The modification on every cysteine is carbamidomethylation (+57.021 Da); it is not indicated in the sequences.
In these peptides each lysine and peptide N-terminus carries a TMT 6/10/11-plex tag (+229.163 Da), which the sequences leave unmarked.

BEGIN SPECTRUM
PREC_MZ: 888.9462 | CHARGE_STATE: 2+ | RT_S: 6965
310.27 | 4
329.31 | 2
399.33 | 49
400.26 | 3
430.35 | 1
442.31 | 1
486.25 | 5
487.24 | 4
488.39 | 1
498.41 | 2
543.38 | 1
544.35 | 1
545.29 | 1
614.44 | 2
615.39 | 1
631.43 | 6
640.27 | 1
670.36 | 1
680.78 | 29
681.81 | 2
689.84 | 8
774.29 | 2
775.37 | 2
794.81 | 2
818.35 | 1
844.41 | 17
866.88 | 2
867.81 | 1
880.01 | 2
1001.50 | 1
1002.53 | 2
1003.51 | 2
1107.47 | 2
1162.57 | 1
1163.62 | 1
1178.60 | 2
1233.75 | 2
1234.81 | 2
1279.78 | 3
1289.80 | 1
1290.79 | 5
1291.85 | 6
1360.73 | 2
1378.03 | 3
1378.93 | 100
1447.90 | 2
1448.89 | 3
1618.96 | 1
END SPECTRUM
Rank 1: NQCGEASMATVPIVA [0.90]
Monoisotopic mass: 1775.8749 Da
Mass error: +1.7 ppm
Intensity explained: 55%
Cleavages seen: 4 of 14
Order taken from the database: N1-M8, P12-A15
Labelled peaks: 399.33 = y4; 400.26 = y4 M+1; 498.41 = y5; 880.01 = p-H2O²⁺; 1107.47 = b8; 1178.60 = b9; 1279.78 = b10; 1360.73 = b11-H2O; 1378.93 = b11

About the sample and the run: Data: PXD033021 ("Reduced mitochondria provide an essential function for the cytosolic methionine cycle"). Organism of origin: Paratrimastix pyriformis. The sample: material: cells; tmt channels: differential centrifugation subcellular fractions (LOPIT). Digestion enzyme: trypsin. Mass spectrometer: Orbitrap Fusion. Fragmentation method: CID. Fragment m/z values are accurate only to about 0.5.